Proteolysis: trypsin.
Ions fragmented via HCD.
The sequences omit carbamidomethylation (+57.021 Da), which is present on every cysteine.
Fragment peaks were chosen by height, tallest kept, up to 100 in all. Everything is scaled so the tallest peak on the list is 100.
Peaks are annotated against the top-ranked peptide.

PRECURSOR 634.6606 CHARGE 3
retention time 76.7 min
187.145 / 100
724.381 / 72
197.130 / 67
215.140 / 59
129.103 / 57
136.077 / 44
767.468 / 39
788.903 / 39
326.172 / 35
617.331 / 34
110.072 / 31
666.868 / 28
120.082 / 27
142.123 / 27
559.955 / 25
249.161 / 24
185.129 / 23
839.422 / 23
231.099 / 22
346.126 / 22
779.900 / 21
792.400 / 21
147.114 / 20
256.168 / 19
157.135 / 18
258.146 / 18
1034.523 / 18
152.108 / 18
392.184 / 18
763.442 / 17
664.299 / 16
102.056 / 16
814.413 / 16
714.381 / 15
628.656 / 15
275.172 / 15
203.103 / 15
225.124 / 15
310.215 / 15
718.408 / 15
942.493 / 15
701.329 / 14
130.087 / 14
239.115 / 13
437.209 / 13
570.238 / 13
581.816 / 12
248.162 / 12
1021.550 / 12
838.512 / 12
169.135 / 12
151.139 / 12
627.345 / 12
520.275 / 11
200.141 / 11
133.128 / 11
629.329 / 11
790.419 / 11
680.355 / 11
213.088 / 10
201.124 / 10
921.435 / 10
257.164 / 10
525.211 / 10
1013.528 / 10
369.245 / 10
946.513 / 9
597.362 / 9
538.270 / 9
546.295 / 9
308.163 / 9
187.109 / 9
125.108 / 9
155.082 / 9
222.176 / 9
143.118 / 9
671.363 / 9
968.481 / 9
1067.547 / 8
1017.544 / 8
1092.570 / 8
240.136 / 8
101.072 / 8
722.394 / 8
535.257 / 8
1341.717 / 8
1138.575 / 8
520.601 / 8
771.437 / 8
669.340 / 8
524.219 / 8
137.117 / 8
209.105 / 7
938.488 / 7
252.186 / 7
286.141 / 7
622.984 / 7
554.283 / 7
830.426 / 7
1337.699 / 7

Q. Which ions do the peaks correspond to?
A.
147.114: y1
275.172: y2
535.257: y4
664.299: y5
792.400: y6
921.435: y7
1034.523: y8
581.816: y9++
617.331: y10++
666.868: y11++
724.381: y12++
788.903: y13++
839.422: y14++
559.955: y14+++
225.124: b2
326.172: b3
570.238: b5
129.103: y1-H2O
130.087: y1-NH3
257.164: y2-H2O
258.146: y2-NH3
779.900: y13-H2O++
830.426: y14-H2O++
308.163: b3-H2O
437.209: b4-H2O
1092.570: b10-H2O
197.130: a2
628.656: p-H2O+++
286.141: internal DVA
346.126: internal TED
101.072: Imm-Q
102.056: Imm-E

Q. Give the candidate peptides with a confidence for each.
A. [-17.0265]-QLTEDVAKLEKEMEQK (0.99)